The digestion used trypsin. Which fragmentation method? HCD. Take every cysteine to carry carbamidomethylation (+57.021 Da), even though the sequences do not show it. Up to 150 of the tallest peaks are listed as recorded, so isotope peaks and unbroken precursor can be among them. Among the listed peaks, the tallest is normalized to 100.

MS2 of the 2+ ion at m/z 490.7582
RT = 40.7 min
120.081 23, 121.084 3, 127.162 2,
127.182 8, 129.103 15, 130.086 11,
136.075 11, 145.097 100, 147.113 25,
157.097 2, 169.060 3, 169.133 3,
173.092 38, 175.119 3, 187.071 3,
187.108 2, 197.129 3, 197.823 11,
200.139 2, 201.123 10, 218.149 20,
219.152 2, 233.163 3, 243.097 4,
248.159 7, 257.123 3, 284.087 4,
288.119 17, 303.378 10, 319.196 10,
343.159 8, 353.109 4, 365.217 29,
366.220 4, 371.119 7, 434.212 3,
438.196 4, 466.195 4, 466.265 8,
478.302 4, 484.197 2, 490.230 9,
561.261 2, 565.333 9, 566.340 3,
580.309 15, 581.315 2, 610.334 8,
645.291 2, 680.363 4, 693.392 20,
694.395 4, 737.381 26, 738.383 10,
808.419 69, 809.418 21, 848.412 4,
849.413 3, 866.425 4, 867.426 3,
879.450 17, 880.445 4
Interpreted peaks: y1 +K (147.113); y2 +T (248.159); y3 +A (319.196); y4 +F (466.265); y5 +N (580.309); y6 +L (693.392); y7 +D (808.419); y8 +A (879.450); b2 +TA (173.092); b3 +D (288.119); y1-H2O (129.103); y1-NH3 (130.086); b6-NH3 (645.291); a2 (145.097); internal AD (187.071); internal DLN (343.159); internal DLNF (490.230); immonium F (120.081); immonium F isotope (121.084); y5 isotope (581.315); y6 isotope (694.395); y7 isotope (809.418); y8 isotope (880.445)
Ranked matches:
#1 TADLNFATK | 0.99
Mods: none
Elemental formula: C43H69N11O15
Theoretical neutral mass: 979.4975 Da
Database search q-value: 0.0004
Precursor neutral mass: 979.502 Da